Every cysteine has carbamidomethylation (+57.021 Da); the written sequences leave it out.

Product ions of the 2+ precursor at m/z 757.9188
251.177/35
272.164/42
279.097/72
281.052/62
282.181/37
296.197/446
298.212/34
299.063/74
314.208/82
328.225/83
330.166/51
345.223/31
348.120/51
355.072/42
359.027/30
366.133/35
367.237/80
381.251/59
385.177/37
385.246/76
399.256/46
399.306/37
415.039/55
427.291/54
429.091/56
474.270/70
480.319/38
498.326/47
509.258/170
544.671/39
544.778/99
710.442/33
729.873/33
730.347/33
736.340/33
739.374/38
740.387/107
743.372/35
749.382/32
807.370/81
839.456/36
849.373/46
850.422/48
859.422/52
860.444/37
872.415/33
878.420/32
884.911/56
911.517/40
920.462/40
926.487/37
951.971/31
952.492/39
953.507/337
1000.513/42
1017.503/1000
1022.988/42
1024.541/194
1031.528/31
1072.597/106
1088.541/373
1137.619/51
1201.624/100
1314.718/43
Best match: SLILANLGLGEQMR - very likely
Intensity explained: 46%
Backbone bonds with an ion: 4 of 13
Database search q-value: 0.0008
Protein match: Thiol reductase thioredoxin (HNV28_10695, A0A7Y4IGE5)
Organism: Myxococcus xanthus
Order not shown by the fragments: S1-L2, N6-R14
Fragment matches: b3-H2O+ at 296.197, internal ILA at 298.212, b3+ at 314.208, b4+ at 427.291, b5-H2O+ at 480.319, b5+ at 498.326, y9++ at 509.258, y10++ at 544.778, y9+ at 1017.503, y10+ at 1088.541, y11+ at 1201.624, y12+ at 1314.718

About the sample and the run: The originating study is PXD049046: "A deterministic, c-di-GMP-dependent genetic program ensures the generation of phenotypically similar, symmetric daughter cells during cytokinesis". The sample material stems from Myxococcus xanthus. The sample: material: cells; treatment: biotin 100 µM and cephalexin 35 µg/ml; time: 4 h; medium: 1% CTT liquid medium; extract: streptavidin enrichment of biotinylated proteins, on-bead tryptic digest. The proteins underwent trypsin digestion. MS/MS on Orbitrap Exploris 480, fragmentation by HCD.